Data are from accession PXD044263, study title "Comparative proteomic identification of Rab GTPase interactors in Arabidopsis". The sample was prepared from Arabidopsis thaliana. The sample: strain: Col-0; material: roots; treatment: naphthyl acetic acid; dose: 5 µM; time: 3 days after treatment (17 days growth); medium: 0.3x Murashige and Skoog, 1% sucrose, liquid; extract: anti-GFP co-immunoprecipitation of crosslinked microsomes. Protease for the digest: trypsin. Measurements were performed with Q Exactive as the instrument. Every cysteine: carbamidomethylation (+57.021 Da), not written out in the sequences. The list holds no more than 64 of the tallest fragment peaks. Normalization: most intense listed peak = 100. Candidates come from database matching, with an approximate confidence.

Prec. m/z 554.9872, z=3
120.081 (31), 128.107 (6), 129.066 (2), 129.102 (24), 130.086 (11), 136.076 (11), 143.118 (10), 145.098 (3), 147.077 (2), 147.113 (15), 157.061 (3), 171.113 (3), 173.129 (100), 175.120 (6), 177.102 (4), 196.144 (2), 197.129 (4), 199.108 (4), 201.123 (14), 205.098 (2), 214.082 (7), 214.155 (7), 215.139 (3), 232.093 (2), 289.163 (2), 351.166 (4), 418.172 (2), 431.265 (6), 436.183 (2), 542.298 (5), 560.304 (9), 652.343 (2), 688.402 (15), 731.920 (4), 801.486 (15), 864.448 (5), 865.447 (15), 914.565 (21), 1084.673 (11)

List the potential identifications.
SISSGFGILLKEQGVK
Assignment confidence: 0.99

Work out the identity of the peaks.
120.081 Imm-F | 129.102 y1-H2O | 130.086 y1-NH3 | 143.118 internal GI-CO | 147.113 y1 | 171.113 internal GI | 173.129 a2 | 177.102 internal GF-CO | 201.123 b2 | 205.098 internal GF | 214.082 internal SSG-H2O | 232.093 internal SSG | 431.265 y4 | 542.298 y5-H2O | 560.304 y5 | 688.402 y6 | 731.920 y14++ | 801.486 y7 | 914.565 y8 | 1084.673 y10

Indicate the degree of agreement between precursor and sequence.
The error is +2.7 ppm relative to the theoretical m/z of 554.9857.

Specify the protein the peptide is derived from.
Mitochondrial phosphate carrier protein 3, mitochondrial (MPT3, Q9FMU6), residues 115 to 130.

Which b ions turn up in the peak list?
b2.

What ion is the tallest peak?
Identity of m/z 173.129: a2 - the first 2 residues (SI), charge 1+, minus CO.